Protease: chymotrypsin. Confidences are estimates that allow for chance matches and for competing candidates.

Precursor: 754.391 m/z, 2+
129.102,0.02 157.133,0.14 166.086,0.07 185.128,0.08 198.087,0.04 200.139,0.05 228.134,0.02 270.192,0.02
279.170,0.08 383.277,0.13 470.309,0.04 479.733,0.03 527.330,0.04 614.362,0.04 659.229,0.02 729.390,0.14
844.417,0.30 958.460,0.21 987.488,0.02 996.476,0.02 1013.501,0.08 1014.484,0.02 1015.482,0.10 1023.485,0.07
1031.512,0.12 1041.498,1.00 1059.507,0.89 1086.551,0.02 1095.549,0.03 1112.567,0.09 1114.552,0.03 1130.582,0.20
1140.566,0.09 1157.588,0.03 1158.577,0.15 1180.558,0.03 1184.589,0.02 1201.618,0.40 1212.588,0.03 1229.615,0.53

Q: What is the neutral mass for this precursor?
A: By the relation M = (m/z − 1.00728) × 2, M is 1506.767 Da.

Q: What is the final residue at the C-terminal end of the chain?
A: Phenylalanine, symbol F.

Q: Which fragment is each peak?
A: 166.086 is y1, 279.170 is y2, 270.192 is b2, 383.277 is b3, 470.309 is b4, 527.330 is b5, 614.362 is b6, 729.390 is b7, 844.417 is b8, 958.460 is b9, 479.733 is b9^2+, 1059.507 is b10, 1158.577 is b11, 1229.615 is b12, 1041.498 is b10-H2O, 1140.566 is b11-H2O, 1212.588 is b12-NH3, 1031.512 is a10, 1130.582 is a11, 1201.618 is a12, 157.133 is internal AI-CO, 185.128 is internal AI

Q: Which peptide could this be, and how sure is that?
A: RIISGSDDNTVAIF (99%)

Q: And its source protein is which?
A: Actin-interacting protein 1 (unc-78, Q11176), residues 162 to 175 (not unique: other genes encoding it, 1).